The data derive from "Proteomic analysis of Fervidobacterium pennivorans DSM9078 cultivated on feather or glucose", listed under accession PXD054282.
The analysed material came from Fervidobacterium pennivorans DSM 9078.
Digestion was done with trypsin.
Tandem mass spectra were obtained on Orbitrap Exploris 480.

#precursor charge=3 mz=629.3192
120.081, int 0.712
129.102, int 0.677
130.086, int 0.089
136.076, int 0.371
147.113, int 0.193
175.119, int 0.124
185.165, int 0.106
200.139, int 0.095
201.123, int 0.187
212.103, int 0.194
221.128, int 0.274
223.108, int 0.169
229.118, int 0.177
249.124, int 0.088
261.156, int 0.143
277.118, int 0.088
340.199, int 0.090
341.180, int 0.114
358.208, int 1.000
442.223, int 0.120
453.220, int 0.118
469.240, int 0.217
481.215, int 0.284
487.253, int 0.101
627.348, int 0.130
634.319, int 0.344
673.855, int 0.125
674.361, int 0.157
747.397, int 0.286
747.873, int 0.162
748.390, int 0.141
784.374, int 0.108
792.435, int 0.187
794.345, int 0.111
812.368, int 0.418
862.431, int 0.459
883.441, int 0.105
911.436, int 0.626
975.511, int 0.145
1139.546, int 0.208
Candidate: GSQAHPSFVIDLFEPNK
Chance of being right: 0.99
PTMs: none
Calculated monoisotopic mass: 1884.9370 Da
Precursor error: -0.7 ppm
Organism: Fervidobacterium pennivorans
Order not shown by the fragments: G1-H5, P6-F8
Fragment assignments: y1 (147.113); y2 (261.156); y3 (358.208); y4 (487.253); y5 (634.319); y6 (747.397); y7 (862.431); y8 (975.511); b5 (481.215); b8 (812.368); b9 (911.436); b11 (1139.546); y1-H2O (129.102); y1-NH3 (130.086); y3-H2O (340.199); y3-NH3 (341.180); y4-H2O (469.240); a5 (453.220); a8 (784.374); a9 (883.441); ID-CO internal (201.123); PN internal (212.103); ID internal (229.118); FE-CO internal (249.124); FE internal (277.118); Imm-F (120.081)